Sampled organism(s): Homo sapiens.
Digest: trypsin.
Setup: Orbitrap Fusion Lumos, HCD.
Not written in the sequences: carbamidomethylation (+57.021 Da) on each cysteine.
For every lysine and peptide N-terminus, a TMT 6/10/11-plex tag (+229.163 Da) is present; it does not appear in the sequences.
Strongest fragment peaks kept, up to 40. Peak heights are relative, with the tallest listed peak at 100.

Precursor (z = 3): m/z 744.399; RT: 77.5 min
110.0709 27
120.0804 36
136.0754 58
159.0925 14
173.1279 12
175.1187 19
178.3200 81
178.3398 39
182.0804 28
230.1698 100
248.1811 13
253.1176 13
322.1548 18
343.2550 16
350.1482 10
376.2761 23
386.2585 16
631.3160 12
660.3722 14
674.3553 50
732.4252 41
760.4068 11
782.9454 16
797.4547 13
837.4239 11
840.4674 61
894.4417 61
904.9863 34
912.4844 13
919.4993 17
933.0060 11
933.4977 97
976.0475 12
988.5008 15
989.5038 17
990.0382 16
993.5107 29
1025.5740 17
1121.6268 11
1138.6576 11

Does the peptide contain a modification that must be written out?
Modifications to report: none.

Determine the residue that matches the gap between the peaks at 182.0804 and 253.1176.
gap=71.0372; residue=alanine (A); residue mass=71.0371

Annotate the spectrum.
- y(1) +Y, 182.0804
- y(2) +A, 253.1176
- b(1) +L, 343.2550
- b(4) +SED, 674.3553
- b(5) +Y, 837.4239
- b(6) +G, 894.4417
- b(7) +V, 993.5107
- b(9)^2+ +LK, 732.4252
- b(10)^2+ +T, 782.9454
- b(11)^2+ +D, 840.4674
- b(12)^2+ +E, 904.9863
- b(13)^2+ +G, 933.4977
- b(14)^2+ +I, 990.0382
- y(10)-H2O^2+, 660.3722
- imm Y, 136.0754
- cleaved tag, 230.1698

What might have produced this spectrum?
LSEDYGVLKTDEGIAY
Chance of being right: 99%

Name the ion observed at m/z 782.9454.
m/z 782.9454 = b(10)^2+; the first 10 residues (LSEDYGVLKT), charge 2+.

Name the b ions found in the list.
b1, b4, b5, b6, b7, b9, b10, b11, b12, b13 and b14.

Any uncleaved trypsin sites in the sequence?
1 missed, following K9.